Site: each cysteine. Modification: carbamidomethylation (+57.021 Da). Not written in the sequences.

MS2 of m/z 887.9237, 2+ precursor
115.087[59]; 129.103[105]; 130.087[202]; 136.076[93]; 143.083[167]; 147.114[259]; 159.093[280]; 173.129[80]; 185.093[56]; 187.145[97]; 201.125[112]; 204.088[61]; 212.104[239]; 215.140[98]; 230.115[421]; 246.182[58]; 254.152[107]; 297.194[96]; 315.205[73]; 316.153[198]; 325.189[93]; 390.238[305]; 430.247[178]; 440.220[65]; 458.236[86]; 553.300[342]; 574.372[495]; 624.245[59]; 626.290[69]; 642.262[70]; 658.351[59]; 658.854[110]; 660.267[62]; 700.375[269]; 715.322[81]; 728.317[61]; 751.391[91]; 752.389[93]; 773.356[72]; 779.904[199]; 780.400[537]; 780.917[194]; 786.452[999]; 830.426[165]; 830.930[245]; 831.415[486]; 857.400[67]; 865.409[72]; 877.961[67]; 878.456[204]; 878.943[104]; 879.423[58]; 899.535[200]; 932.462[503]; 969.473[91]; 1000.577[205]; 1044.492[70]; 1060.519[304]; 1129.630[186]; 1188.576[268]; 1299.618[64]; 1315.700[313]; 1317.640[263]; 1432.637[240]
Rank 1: AASLDEQQTMFYGSVK
Match confidence: very high
Chemical formula: C77H119N19O27S
Intensity explained: 47%
Backbone bonds with an ion: 13 of 15
From protein: Vasoactive intestinal polypeptide receptor 1 (VIPR1, P32241)
Location: 128-143
Species: Homo sapiens
Neutral mass: 1773.833 Da
Order taken from the database: G13-S14
Peaks accounted for:
115.087[59] (a2); 129.103[105] (y1-H2O); 130.087[202] (y1-NH3); 136.076[93] (immonium Y); 143.083[167] (b2); 147.114[259] (y1); 159.093[280] (?); 173.129[80] (int SL-CO); 185.093[56] (?); 187.145[97] (?); 201.125[112] (int SL); 204.088[61] (?); 212.104[239] (b3-H2O); 215.140[98] (?); 230.115[421] (b3); 246.182[58] (y2); 254.152[107] (?); 297.194[96] (?); 315.205[73] (y3-H2O); 316.153[198] (int SLD); 325.189[93] (b4-H2O); 390.238[305] (y4); 430.247[178] (?); 440.220[65] (b5-H2O); 458.236[86] (?); 553.300[342] (y5); 574.372[495] (?); 624.245[59] (?); 626.290[69] (?); 642.262[70] (?); 658.351[59] (?); 658.854[110] (?); 660.267[62] (?); 700.375[269] (y6); 715.322[81] (b7); 728.317[61] (?); 751.391[91] (?); 752.389[93] (?); 773.356[72] (?); 779.904[199] (?); 780.400[537] (?); 780.917[194] (?); 786.452[999] (?); 830.426[165] (?); 830.930[245] (?); 831.415[486] (y7); 857.400[67] (?); 865.409[72] (?); 877.961[67] (?); 878.456[204] (?); 878.943[104] (?); 879.423[58] (prec-NH3²⁺); 899.535[200] (?); 932.462[503] (y8); 969.473[91] (?); 1000.577[205] (?); 1044.492[70] (?); 1060.519[304] (y9); 1129.630[186] (?); 1188.576[268] (y10); 1299.618[64] (y11-H2O); 1315.700[313] (?); 1317.640[263] (y11); 1432.637[240] (y12)
Likely interfering peptide: ITGWGEETLPDGRTLK, 2+, precursor 886.96. Ions: b2 215.14, y5 574.37, b7 773.36, y7 786.45, y8 899.54, y10 1129.63, y12 1315.70

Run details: Species: Homo sapiens. Sample details: material: colorectal tissue, microdissected cells (FFPE); clinical group: adenoma. The proteins had been digested by trypsin. Tandem mass spectra were obtained by HCD.